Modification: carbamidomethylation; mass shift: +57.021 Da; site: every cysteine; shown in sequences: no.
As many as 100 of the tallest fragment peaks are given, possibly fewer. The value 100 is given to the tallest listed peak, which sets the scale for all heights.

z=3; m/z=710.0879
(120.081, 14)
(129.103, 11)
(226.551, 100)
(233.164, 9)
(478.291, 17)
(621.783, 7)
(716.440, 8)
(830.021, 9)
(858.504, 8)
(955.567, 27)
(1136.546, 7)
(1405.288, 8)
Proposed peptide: FIVGKDVILSTPAASNVIRK (weak, 60%)
Observed mass: 2127.242 Da
Ions assigned: Imm-F 120.081, y1-H2O 129.103, a2 233.164, y9^2 478.291, y6 716.440, y8 858.504, y9 955.567

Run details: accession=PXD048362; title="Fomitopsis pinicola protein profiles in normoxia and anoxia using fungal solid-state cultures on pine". Biological source: Fomitopsis pinicola. The sample was digested using trypsin. Instrument for these spectra: Orbitrap Exploris 480.